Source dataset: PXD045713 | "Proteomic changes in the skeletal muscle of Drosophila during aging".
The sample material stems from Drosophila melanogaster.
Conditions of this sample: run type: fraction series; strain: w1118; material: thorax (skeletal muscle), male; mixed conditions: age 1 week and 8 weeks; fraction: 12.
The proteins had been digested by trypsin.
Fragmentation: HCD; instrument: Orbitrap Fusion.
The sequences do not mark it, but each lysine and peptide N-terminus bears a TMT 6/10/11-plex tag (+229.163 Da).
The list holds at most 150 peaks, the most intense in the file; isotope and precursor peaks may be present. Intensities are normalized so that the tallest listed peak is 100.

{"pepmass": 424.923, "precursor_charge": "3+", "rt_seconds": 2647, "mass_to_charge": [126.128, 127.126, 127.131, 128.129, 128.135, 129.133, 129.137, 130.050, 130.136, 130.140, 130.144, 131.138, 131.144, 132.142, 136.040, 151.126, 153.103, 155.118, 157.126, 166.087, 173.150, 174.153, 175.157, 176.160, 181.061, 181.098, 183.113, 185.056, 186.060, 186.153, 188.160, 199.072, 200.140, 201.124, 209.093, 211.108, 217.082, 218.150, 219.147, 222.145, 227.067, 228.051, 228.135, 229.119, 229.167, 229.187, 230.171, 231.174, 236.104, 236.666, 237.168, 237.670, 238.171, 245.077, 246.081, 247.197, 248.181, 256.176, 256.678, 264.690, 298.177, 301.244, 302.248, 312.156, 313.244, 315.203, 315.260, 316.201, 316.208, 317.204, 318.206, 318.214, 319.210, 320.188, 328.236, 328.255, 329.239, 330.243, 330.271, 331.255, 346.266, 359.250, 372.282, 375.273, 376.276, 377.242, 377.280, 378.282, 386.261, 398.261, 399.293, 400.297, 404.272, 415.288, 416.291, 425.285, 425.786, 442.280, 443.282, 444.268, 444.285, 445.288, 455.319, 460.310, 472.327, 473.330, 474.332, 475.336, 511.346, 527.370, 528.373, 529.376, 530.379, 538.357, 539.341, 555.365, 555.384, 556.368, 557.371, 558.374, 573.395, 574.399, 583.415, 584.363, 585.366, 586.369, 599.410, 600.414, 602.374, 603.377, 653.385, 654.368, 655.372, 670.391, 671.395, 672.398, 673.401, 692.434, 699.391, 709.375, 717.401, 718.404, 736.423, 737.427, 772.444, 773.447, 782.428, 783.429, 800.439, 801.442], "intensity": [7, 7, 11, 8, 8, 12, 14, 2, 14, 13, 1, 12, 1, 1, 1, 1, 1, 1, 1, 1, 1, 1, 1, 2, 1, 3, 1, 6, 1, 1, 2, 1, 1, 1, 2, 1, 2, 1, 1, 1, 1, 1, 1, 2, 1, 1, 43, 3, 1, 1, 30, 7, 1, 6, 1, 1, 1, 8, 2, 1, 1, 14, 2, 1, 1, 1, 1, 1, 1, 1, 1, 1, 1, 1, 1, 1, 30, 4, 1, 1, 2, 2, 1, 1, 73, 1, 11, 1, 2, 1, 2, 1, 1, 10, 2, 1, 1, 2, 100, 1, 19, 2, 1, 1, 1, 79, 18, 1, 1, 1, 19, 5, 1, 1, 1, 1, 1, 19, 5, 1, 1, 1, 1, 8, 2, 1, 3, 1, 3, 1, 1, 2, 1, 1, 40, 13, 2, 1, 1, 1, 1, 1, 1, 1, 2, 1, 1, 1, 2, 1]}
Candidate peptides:
1. VNIDEPK [confident]
PTMs: only the fixed ones; Elemental formula: C51[13C]8H99N11[15N]2O17; Calculated monoisotopic mass: 1271.7491 Da; Backbone bonds with an ion: 6 of 6; Protein match: Sideroflexin-1-3 (Sfxn1-3, Q9VN13); Location: 7-13; Organism: Drosophila melanogaster; Residues the ladder does not order: none
Ion assignments: 376.276 -> y1 | 473.330 -> y2 | 237.168 -> y2 2+ | 602.374 -> y3 | 717.401 -> y4 | 329.239 -> b1 | 443.282 -> b2 | 556.368 -> b3 | 671.395 -> b4 | 800.439 -> b5 | 359.250 -> y1-NH3 | 455.319 -> y2-H2O | 584.363 -> y3-H2O | 699.391 -> y4-H2O | 538.357 -> b3-H2O | 539.341 -> b3-NH3 | 653.385 -> b4-H2O | 654.368 -> b4-NH3 | 782.428 -> b5-H2O | 301.244 -> a1 | 415.288 -> a2 | 528.373 -> a3 | 772.444 -> a5 | 200.140 -> internal NI-CO | 201.124 -> internal ID-CO | 217.082 -> internal DE-CO | 227.067 -> internal DE-H2O | 228.135 -> internal NI | 229.119 -> internal ID | 245.077 -> internal DE | 230.171 -> tag ion | 126.128 -> reporter | 127.126 -> reporter | 127.131 -> reporter | 128.129 -> reporter | 128.135 -> reporter | 129.133 -> reporter | 129.137 -> reporter | 130.136 -> reporter | 130.140 -> reporter | 130.144 -> reporter | 131.138 -> reporter | 131.144 -> reporter | 132.142 -> reporter iso1 | 231.174 -> tag ion iso1 | 237.670 -> y2 2+ iso1 | 238.171 -> y2 2+ iso2 | 246.081 -> internal DE iso1 | 302.248 -> a1 iso1 | 330.243 -> b1 iso1 | 377.280 -> y1 iso1 | 378.282 -> y1 iso2 | 416.291 -> a2 iso1 | 444.285 -> b2 iso1 | 445.288 -> b2 iso2 | 474.332 -> y2 iso1 | 475.336 -> y2 iso2 | 529.376 -> a3 iso1 | 530.379 -> a3 iso2 | 557.371 -> b3 iso1 | 558.374 -> b3 iso2 | 585.366 -> y3-H2O iso1 | 586.369 -> y3-H2O iso2 | 603.377 -> y3 iso1 | 655.372 -> b4-NH3 iso1 | 672.398 -> b4 iso1 | 673.401 -> b4 iso2 | 718.404 -> y4 iso1 | 773.447 -> a5 iso1 | 783.429 -> b5-H2O iso1 | 801.442 -> b5 iso1